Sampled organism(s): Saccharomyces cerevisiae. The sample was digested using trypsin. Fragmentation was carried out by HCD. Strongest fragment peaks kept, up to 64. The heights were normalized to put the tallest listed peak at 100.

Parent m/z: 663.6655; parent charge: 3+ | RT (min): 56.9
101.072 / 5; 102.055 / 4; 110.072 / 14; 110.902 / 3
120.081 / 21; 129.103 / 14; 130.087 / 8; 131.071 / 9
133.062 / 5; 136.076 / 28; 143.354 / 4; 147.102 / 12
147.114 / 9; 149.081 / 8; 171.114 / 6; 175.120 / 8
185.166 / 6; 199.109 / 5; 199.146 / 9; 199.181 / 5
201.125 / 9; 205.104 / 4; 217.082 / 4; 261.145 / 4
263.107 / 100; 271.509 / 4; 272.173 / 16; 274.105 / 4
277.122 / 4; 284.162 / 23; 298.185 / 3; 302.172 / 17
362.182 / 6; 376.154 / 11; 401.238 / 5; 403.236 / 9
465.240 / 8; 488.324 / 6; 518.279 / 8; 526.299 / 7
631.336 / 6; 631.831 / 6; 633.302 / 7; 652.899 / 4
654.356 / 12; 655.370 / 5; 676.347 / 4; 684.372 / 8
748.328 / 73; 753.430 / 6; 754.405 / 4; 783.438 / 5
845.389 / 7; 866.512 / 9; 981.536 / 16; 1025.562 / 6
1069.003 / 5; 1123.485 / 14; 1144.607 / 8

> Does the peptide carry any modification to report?
No, there is none to report.

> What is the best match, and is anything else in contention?
RFVDDDPYDLVQHLEK
Reliability: 99%

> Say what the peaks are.
147.114 y_1, 526.299 y_4, 654.356 y_5, 753.430 y_6, 866.512 y_7, 981.536 y_8, 1144.607 y_9, 518.279 b_4, 633.302 b_5, 748.328 b_6, 845.389 b_7, 1123.485 b_9, 129.103 y_1-H2O, 130.087 y_1-NH3, 376.154 int DPY, 101.072 imm. Q, 102.055 imm. E, 110.072 imm. H, 120.081 imm. F, 136.076 imm. Y

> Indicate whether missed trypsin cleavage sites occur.
1 missed: after R1.

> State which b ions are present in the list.
b4, b5, b6, b7 and b9.

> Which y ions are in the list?
y1, y4, y5, y6, y7, y8 and y9.

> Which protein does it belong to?
Genetic interactor of prohibitins 3, mitochondrial (GEP3, Q08622), residues 531 to 546.